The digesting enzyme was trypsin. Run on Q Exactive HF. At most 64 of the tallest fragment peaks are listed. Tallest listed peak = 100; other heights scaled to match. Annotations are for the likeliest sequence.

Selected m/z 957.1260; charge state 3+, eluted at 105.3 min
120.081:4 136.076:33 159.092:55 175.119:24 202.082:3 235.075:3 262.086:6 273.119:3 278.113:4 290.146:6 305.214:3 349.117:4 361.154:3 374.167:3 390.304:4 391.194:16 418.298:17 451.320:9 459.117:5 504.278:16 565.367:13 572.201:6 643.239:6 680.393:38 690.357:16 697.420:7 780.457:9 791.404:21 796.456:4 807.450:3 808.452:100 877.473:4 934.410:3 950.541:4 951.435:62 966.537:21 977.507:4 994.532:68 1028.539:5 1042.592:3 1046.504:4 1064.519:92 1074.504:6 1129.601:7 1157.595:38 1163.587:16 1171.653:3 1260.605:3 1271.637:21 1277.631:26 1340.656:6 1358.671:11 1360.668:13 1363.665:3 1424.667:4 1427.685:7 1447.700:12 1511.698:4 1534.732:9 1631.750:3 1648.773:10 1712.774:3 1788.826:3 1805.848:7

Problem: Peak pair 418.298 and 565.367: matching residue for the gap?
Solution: The separation is 147.069, consistent with phenylalanine (F) at residue mass 147.068.

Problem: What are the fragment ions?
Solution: 175.119 = y1 +R, 290.146 = y2 +D, 391.194 = y3 +T, 504.278 = y4 +L, 690.357 = y5 +W, 791.404 = y6 +T, 951.435 = y7 +C[Carbamidomethyl], 1064.519 = y8 +I, 1163.587 = y9 +V, 1277.631 = y10 +N, 1424.667 = y11 +M[Oxidation], 1511.698 = y12 +S, 1712.774 = y14 +NS, 418.298 = b1 +[TMTpro]-L, 565.367 = b2 +F, 680.393 = b3 +D, 808.452 = b4 +Q, 994.532 = b5 +W, 1157.595 = b6 +Y, 1271.637 = b7 +N, 1358.671 = b8 +S, 1805.848 = b12, 273.119 = y2-NH3, 374.167 = y3-NH3, 934.410 = y7-NH3, 1046.504 = y8-H2O, 1260.605 = y10-NH3, 1360.668 = y11-CH4SO, 1447.700 = y12-CH4SO, 1534.732 = y13-CH4SO, 1648.773 = y14-CH4SO, 977.507 = b5-NH3, 1340.656 = b8-H2O, 1427.685 = b9-H2O, 1788.826 = b12-NH3, 390.304 = a1, 780.457 = a4, 966.537 = a5, 1129.601 = a6, 202.082 = internal-NS, 235.075 = internal-SM[Oxidation], 262.086 = internal-M[Oxidation]N, 278.113 = internal-YN, 349.117 = internal-SM[Oxidation]N, 361.154 = internal-M[Oxidation]NV, 120.081 = immonium F, 136.076 = immonium Y, 159.092 = immonium W, 305.214 = intact tag

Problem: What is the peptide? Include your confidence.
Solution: [TMTpro]-LFDQWYNSSM[Oxidation]NVIC[Carbamidomethyl]TWLTDR (99%)

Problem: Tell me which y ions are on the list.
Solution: y1, y2, y3, y4, y5, y6, y7, y8, y9, y10, y11, y12 and y14.

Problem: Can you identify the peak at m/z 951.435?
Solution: For m/z 951.435, the assignment is y7: the last 7 residues (CTWLTDR), charge 1+.